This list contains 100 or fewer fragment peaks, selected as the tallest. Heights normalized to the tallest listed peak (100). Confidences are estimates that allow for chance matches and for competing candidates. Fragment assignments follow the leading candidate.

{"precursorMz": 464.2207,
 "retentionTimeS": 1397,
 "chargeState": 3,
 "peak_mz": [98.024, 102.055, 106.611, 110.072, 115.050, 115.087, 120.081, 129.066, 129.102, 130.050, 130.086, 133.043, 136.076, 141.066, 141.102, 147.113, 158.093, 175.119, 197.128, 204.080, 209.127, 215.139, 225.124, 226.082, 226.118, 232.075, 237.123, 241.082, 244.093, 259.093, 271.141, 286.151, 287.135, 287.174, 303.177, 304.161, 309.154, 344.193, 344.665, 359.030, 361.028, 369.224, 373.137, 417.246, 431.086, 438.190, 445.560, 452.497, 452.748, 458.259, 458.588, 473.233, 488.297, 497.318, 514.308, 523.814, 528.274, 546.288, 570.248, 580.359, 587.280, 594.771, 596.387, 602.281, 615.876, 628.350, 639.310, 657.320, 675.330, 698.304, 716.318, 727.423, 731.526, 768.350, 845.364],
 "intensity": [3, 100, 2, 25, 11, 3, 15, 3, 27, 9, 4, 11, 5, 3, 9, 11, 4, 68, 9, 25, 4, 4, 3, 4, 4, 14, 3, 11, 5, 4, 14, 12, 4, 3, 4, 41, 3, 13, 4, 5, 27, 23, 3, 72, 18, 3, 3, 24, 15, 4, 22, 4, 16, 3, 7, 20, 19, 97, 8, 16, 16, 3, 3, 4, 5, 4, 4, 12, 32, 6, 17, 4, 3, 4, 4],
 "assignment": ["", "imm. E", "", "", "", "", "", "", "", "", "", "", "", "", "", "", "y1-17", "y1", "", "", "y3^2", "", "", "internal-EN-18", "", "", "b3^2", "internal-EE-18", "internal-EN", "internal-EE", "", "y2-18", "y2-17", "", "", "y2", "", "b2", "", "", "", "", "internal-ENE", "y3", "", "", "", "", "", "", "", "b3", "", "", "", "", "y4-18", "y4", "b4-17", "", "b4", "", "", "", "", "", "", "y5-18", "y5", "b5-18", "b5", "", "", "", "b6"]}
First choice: TK(+114.04)ENEEELER [confident]
PTMs: a diglycine remnant of ubiquitin on K2 | Molecular formula: C55H91N17O25 | Theoretical neutral mass: 1389.6372 Da | Mass error: +2.2 ppm | Matched intensity: 54% | Backbone bonds with an ion: 8 of 9 | Protein: Phosphatidylinositol 4-kinase alpha (Pi4ka, E9Q3L2) | Protein positions: 960-969

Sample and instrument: This sample is of Mus musculus origin. Conditions of this sample: material: macrophages; treatment: lipopolysaccharide; extract: K-ε-GG ubiquitin remnant peptide enrichment. Peptides were produced with trypsin as the protease. Which instrument and fragmentation? Q Exactive and HCD.